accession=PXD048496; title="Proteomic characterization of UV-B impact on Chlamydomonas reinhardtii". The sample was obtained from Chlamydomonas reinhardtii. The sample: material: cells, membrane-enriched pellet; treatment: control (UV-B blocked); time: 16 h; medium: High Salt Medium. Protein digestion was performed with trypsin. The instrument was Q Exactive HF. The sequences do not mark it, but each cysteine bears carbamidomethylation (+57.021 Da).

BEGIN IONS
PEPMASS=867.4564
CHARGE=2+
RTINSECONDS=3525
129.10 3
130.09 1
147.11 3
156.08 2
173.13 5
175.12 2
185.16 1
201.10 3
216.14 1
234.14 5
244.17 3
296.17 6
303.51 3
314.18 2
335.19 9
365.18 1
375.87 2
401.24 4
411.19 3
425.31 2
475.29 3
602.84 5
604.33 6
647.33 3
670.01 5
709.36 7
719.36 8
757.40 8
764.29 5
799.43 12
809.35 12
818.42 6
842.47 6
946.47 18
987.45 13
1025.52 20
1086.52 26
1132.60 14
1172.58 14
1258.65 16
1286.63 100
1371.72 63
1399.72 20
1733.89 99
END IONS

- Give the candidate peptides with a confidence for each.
  SIVDDLRPEFNITSK
Match confidence: 0.99

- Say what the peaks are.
  147.11 (y1) | 234.14 (y2) | 335.19 (y3) | 602.84 (y10(2+)) | 799.43 (b7) | 1025.52 (b9) | 1172.58 (b10) | 1286.63 (b11) | 1399.72 (b12) | 129.10 (y1-H2O) | 130.09 (y1-NH3) | 216.14 (y2-H2O) | 173.13 (a2) | 1371.72 (a12)

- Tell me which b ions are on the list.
  b7, b9, b10, b11 and b12.

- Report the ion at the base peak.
  m/z 1286.63 is labelled b11, which refers to the first 11 residues (SIVDDLRPEFN), charge 1+.